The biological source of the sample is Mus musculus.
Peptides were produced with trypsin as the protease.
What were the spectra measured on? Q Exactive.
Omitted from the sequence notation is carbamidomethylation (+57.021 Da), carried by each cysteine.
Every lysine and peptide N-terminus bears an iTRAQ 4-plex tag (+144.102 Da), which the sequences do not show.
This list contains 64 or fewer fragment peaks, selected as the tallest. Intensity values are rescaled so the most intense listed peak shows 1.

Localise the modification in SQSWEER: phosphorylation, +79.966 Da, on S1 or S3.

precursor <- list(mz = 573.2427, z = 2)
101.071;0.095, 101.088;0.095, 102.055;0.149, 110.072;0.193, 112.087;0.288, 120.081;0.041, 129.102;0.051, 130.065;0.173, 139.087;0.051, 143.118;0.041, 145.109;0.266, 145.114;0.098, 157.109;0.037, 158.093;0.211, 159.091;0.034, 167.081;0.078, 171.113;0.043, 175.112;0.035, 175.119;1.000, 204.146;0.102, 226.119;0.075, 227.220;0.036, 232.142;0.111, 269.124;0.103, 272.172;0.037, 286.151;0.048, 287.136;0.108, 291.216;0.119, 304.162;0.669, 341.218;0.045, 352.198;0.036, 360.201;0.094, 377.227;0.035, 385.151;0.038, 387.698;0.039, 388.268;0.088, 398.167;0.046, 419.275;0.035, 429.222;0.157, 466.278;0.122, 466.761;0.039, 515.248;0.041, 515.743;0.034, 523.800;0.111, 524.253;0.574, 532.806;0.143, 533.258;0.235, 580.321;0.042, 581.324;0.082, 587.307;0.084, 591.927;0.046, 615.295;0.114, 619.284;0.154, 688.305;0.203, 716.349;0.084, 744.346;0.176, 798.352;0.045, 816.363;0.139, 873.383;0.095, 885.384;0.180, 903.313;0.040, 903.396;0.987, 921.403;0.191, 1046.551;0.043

Supporting ion data: b1 at 232.142 and b2 at 360.201. Fit: S3, not S1. The site is S3, that is, SQS[+79.9663]WEER.

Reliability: 99%
Peak identities: 101.071 immonium Q, 102.055 immonium E, 112.087 immonium R-NH3, 145.109 cleaved tag, 157.109 y1-H2O, 158.093 y1-NH3, 159.091 immonium W, 175.119 y1, 204.146 a1, 232.142 b1, 286.151 y2-H2O, 287.136 y2-NH3, 304.162 y2, 360.201 b2, 429.222 b3-H3PO4, 524.253 p-H3PO4^2, 615.295 b4-H3PO4, 619.284 y4, 688.305 y5-H3PO4, 744.346 b5-H3PO4, 816.363 y6-H3PO4, 873.383 b6-H3PO4